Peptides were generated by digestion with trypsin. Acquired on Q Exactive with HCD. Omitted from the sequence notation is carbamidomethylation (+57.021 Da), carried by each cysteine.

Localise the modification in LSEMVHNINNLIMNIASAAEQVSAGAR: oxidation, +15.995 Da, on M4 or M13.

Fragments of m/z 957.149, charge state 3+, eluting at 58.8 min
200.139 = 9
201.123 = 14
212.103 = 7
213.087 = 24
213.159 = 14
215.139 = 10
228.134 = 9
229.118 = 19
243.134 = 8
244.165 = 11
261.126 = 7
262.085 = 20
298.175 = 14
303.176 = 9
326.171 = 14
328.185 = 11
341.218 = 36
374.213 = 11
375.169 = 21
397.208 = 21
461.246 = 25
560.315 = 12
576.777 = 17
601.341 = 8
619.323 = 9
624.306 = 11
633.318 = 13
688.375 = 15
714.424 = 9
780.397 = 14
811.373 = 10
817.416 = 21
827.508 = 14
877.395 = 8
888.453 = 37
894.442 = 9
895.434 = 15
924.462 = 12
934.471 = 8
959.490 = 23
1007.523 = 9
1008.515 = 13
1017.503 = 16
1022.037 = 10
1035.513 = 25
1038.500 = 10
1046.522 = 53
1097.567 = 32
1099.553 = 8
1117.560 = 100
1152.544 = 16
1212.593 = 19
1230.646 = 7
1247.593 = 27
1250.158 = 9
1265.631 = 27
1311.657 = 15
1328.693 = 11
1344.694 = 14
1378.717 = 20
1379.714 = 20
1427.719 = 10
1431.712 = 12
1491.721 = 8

Position of the modification: M13. Written out: LSEMVHNINNLIM[+15.9949]NIASAAEQVSAGAR. When tested against b10^2 at 576.777, b11 at 1265.631 and b12 at 1378.717, the placement at M13 holds and the placement at M4 does not.

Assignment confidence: 99%
Explained peaks:
* 1117.560 = y12
* 1046.522 = y11
* 888.453 = y9
* 341.218 = int. NLI
* 1265.631 = b11
* 461.246 = y5
* 959.490 = y10
* 375.169 = int. IM[+15.9949]N
* 817.416 = y8
* 262.085 = int. M[+15.9949]N
* 1379.714 = b12 13C
* 1378.717 = b12
* 576.777 = b10^2
* 1152.544 = b10
* 688.375 = y7
* 201.123 = b2
* 1344.694 = y14
* 633.318 = b11^2
* 924.462 = b8
* 560.315 = y6
* 374.213 = y4
* 811.373 = b7
* 1038.500 = b9
* 1427.719 = y15-CH4SO
* 228.134 = int. NI
* 200.139 = int. NI-CO
* 303.176 = y3
* 1099.553 = y12-H2O
* 1491.721 = y15
* 1230.646 = y13
* 261.126 = int. IM[+15.9949]